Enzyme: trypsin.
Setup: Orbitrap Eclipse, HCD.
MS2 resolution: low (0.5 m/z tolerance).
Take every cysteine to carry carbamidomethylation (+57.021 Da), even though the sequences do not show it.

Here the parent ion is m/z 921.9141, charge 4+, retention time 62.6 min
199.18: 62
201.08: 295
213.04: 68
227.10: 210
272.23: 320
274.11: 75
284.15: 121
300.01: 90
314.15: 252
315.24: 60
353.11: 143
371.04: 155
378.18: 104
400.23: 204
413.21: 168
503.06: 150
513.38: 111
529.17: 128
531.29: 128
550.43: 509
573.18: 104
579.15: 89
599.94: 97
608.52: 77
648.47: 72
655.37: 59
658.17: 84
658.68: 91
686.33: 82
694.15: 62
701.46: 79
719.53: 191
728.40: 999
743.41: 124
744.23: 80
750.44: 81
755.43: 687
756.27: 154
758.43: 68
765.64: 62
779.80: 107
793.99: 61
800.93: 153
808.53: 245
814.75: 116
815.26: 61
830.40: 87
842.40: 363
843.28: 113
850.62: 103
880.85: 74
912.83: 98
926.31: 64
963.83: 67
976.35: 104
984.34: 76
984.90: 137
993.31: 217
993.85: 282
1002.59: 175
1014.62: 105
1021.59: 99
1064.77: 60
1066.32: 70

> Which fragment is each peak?
y2 (272.23), y3 (400.23), y4 (529.17), y5 (658.17), y6 (755.43), y7 (842.40), y9++ (550.43), y13++ (728.40), y14++ (808.53), y18++ (993.85), b2 (201.08), b3 (314.15), b4 (413.21), b5 (573.18), b6 (686.33), b8 (830.40), b17++ (850.62), y6 isotope (756.27), y7 isotope (843.28)

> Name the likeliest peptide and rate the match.
AELVCLSGPHPVPEAAAPEGSCPDSGPCSPEEQPR
Reliability: 0.99